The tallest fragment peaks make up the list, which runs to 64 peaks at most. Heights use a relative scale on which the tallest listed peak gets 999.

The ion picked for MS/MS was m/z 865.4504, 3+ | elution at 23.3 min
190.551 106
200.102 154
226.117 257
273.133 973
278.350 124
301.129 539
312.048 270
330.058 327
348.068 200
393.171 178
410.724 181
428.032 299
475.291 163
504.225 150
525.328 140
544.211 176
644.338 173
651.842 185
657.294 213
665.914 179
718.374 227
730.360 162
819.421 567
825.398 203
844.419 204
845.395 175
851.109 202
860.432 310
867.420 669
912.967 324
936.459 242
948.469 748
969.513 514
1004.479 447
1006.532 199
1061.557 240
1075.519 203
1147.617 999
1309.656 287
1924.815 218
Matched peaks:
475.291 y4
718.374 y7
819.421 y8
948.469 y9
1061.557 y10
912.967 y16++
969.513 y17++
1147.617 y20++
301.129 b2
544.211 b4
657.294 b5
644.338 y6-NH3
273.133 a2
226.117 PQ internal
Rank 1: NWNELIRPEK[+27.9949]PQIETGADATRK
Match confidence: 35%

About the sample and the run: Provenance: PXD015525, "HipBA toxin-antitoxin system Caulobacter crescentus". Species sampled: Caulobacter vibrioides NA1000. Conditions of this sample: strain: NA1000; material: cells; genotype: wild type; time: exponential phase; medium: PYE; extract: SCX fraction, IMAC phosphopeptide enrichment. Enzyme used for proteolysis: trypsin. Spectra were recorded on Q Exactive using HCD fragmentation.